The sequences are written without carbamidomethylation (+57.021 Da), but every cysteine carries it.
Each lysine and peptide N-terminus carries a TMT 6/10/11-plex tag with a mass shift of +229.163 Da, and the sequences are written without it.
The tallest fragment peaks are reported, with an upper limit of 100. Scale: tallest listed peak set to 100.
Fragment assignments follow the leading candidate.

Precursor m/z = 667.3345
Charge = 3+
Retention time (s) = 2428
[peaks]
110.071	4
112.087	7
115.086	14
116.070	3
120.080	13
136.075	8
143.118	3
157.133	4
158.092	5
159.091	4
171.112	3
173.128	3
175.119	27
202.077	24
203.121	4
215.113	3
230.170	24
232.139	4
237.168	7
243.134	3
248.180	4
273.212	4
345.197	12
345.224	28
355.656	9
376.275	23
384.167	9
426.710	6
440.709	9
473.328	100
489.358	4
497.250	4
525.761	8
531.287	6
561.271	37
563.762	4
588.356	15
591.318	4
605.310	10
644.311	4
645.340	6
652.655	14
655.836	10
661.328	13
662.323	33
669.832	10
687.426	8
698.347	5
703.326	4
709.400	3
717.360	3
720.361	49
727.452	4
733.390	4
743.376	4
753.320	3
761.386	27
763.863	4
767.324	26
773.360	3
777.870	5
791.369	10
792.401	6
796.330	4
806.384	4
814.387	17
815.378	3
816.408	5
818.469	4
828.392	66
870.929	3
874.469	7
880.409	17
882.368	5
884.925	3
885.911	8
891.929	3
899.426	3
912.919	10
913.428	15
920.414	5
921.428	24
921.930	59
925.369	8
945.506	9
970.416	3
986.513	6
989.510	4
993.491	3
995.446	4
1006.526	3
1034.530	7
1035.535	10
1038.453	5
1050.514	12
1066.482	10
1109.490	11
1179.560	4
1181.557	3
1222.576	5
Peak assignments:
| m/z | ion |
|---|---|
| 175.119 | y1 |
| 232.139 | y2 |
| 345.224 | y3 |
| 531.287 | y5 |
| 791.369 | y7 |
| 563.762 | y10^2 |
| 669.832 | y12^2 |
| 720.361 | y13^2 |
| 777.870 | y14^2 |
| 828.392 | y15^2 |
| 345.197 | b1 |
| 561.271 | b3 |
| 662.323 | b4 |
| 761.386 | b5 |
| 874.469 | b6 |
| 945.506 | b7 |
| 158.092 | y1-17 |
| 215.113 | y2-17 |
| 773.360 | y7-18 |
| 925.369 | y8-17 |
| 1038.453 | y9-17 |
| 1109.490 | y10-17 |
| 1222.576 | y11-17 |
| 644.311 | b4-18 |
| 743.376 | b5-18 |
| 733.390 | a5 |
| 661.328 | parent-18^3 |
| 112.087 | R-17 immonium |
| 230.170 | cleaved tag |
Best candidate: DTDTVIAIEEMGEIGR, carrying a sodium ion in place of a proton (+21.982 Da) at an undetermined site
Probability correct: 0.90
From protein: Polyribonucleotide nucleotidyltransferase (pnp, A0A411DQJ8) | Neutral mass: 1998.982 Da

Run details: This sample is of Chryseobacterium sp. P567 origin. Sample conditions: strain: WX1; material: cells; time: 24 h; medium: doxycycline degradation medium. Protein cleavage by trypsin. Recorded with HCD fragmentation (instrument: Orbitrap Exploris 480).